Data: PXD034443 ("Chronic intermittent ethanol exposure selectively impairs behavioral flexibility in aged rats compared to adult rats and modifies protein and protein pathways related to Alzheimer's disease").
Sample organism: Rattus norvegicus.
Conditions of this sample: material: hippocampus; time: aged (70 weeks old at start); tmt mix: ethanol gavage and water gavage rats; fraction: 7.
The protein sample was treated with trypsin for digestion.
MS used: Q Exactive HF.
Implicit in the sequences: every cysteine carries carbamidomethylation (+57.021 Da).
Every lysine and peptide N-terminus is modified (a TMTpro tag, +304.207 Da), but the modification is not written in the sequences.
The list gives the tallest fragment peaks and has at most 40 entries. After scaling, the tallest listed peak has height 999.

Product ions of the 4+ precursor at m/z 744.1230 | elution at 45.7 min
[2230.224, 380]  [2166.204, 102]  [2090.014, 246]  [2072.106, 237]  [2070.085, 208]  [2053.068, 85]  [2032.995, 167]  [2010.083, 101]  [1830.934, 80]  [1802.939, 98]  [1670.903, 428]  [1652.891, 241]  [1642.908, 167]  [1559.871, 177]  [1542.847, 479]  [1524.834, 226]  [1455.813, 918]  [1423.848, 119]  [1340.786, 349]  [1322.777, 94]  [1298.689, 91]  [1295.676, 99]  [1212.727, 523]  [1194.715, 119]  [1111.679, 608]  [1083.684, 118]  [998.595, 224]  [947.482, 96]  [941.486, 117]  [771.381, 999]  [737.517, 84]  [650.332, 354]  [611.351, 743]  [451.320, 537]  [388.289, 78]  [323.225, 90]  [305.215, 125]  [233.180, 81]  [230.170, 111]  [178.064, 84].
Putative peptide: KCTLTQDSQCSDGLCCK
Posterior probability: 99%
Could also be: none close
Mods: only the fixed ones | Molecular formula: C102[13C]21H208N28[15N]6O41S4 | Calculated mass: 2972.4646 Da | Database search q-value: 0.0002 | Observed mass: 2972.463 Da | Order not fixed by the main ion series: C2-T3, S11-D12
Ion assignments:
305.215	whole tag
451.320	y1
611.351	y2
737.517	b1
771.381	y3
941.486	y5
998.595	b3
1083.684	a4
1111.679	b4
1194.715	b5-H2O
1212.727	b5
1322.777	b6-H2O
1340.786	b6
1455.813	b7
1524.834	b8-H2O
1542.847	b8
1642.908	a9
1652.891	b9-H2O
1670.903	b9
1802.939	a10
1830.934	b10
2032.995	b12
2090.014	b13